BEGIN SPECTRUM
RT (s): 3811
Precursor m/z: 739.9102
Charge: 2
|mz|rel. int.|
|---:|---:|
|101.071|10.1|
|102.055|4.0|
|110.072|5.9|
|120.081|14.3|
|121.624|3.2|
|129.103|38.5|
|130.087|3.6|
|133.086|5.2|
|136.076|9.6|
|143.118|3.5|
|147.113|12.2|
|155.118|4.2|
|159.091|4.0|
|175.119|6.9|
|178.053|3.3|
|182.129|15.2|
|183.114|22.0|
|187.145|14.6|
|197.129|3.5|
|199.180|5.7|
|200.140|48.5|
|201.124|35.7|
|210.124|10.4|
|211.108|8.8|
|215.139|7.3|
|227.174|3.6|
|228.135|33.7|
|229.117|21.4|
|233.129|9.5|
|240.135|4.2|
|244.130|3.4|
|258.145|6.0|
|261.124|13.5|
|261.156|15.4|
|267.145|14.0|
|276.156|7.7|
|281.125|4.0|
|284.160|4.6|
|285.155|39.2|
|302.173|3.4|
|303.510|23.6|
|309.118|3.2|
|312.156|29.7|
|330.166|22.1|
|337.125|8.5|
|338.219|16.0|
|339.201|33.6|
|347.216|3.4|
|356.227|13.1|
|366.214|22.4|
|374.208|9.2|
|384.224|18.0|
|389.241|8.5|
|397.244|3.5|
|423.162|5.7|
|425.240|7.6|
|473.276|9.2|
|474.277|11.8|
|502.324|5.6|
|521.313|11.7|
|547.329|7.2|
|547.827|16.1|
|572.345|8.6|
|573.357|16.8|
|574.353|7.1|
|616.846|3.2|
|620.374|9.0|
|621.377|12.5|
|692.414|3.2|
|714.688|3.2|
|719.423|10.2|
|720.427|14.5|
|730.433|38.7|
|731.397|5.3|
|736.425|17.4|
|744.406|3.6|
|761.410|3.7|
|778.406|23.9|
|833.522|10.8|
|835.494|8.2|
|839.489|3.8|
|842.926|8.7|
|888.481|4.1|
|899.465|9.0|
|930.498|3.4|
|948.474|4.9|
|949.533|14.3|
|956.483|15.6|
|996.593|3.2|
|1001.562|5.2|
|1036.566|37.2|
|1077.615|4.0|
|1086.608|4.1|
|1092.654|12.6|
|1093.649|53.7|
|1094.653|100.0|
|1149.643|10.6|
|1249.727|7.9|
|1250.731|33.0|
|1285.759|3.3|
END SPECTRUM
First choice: DLTLSNVYALIEK [near certain]
Modified residues: none
Molecular formula: C67H111N15O22
Calculated mass: 1477.8028 Da
Cleavages seen: 11 of 12
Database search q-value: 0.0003
Stretches of unproven order: D1-L2
Ion assignments: 102.055 [imm(E)] | 129.103 [y1-18] | 130.087 [y1-17] | 136.076 [imm(Y)] | 147.113 [y1] | 201.124 [a2] | 211.108 [b2-18] | 229.117 [b2] | 258.145 [y2-18] | 276.156 [y2] | 302.173 [a3] | 312.156 [b3-18] | 330.166 [b3] | 389.241 [y3] | 425.240 [b4-18] | 502.324 [y4] | 573.357 [y5] | 616.846 [y11-18^2] | 731.397 [precursor-17^2] | 736.425 [y6] | 835.494 [y7] | 949.533 [y8] | 1036.566 [y9] | 1149.643 [y10]

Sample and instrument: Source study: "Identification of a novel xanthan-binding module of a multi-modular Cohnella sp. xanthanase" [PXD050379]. The sample was taken from Cohnella sp. Recorded for this sample: strain: 56 VKM B-36720; genome: JAZDQE000000000; material: culture supernatant (secretome); extract: in-gel tryptic digest. Enzymatic digestion was performed using trypsin. Instrument: Q Exactive HF; fragmentation: HCD.